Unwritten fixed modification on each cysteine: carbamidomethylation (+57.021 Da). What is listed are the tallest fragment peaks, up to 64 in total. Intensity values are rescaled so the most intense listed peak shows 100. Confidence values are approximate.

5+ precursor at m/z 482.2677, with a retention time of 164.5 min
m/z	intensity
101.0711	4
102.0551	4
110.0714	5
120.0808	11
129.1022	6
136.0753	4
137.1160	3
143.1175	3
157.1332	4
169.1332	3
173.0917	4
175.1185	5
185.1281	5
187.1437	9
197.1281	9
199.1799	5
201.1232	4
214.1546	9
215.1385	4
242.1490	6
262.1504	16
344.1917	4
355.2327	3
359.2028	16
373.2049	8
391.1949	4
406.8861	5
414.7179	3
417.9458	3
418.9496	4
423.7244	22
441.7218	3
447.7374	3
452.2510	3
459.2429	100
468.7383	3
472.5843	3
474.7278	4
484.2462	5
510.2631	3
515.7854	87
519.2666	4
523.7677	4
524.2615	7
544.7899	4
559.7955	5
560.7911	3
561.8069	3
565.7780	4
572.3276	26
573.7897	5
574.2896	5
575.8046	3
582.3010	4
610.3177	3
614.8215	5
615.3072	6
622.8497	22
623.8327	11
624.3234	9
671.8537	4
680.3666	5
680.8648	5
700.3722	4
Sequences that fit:
1. QLLDDHKDVVTLLAEGLRESR (very high, 99%)
Modifications: none | Intensity explained: 74% | Cleavages seen: 11 of 20 | Protein: Branched-chain alpha-ketoacid dehydrogenase kinase (BCKDK, O14874) | Protein's organism: Homo sapiens | Residues whose order the peaks leave open: Q1-L2, D4-V10, G16-R18
Ion assignments: 101.0711 is a1, 102.0551 is imm E, 110.0714 is imm H, 157.1332 is int. LA-CO, 175.1185 is y1, 185.1281 is int. LA, 187.1437 is int. TL-CO, 197.1281 is int. TL-H2O, 201.1232 is int. VT, 214.1546 is a2, 215.1385 is int. TL, 242.1490 is b2, 262.1504 is y2, 344.1917 is y9³⁺, 355.2327 is b3, 359.2028 is y6²⁺, 391.1949 is y3, 414.7179 is y7-H2O²⁺, 423.7244 is y7²⁺, 452.2510 is b4-H2O, 459.2429 is y8²⁺, 474.7278 is b8-NH3²⁺, 515.7854 is y9²⁺, 523.7677 is b9-H2O²⁺, 524.2615 is b9-NH3²⁺, 572.3276 is y10²⁺, 573.7897 is b10-NH3²⁺, 574.2896 is b10-NH3²⁺ isotope, 582.3010 is b10²⁺, 622.8497 is y11²⁺, 680.3666 is b12-H2O²⁺, 680.8648 is b12-H2O²⁺ isotope, 700.3722 is y6-NH3

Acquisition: Sampled organism(s): Homo sapiens. Sample conditions: material: prostate tissue (FFPE radical prostatectomy); extract: whole cell protein extract, SAX fractionated; method: Super-SILAC spike-in reference, Q Exactive. Proteins were digested with trypsin. Peptide fragmentation: HCD.